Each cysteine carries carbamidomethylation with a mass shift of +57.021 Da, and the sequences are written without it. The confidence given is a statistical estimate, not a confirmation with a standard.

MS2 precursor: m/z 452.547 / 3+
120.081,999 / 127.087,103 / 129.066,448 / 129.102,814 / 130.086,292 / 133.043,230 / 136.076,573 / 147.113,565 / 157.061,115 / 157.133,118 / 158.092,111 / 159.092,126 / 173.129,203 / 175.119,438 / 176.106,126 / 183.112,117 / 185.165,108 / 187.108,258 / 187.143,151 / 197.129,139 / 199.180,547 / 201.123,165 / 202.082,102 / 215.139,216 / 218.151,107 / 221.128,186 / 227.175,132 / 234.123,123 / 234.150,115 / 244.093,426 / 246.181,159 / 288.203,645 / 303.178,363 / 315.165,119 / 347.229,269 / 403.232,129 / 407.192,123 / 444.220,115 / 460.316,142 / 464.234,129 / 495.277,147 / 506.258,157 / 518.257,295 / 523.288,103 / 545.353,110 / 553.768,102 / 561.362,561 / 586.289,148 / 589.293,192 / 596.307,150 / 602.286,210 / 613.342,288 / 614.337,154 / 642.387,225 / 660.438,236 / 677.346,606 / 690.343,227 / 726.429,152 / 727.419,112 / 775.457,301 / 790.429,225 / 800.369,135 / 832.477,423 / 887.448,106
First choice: KYDVCTADDLR
P(correct): 0.99
Calculated monoisotopic mass: 1354.6187 Da | Backbone bonds with an ion: 8 of 10 | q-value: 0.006
Peak assignments:
* 133.043 = C(cam) immonium
* 136.076 = Y immonium
* 158.092 = y1-NH3
* 175.119 = y1
* 288.203 = y2
* 403.232 = y3
* 407.192 = b3
* 506.258 = b4
* 518.257 = y4
* 589.293 = y5
* 690.343 = y6

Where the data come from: The digesting enzyme was trypsin. The instrument was Q Exactive HF, and the fragmentation method was HCD.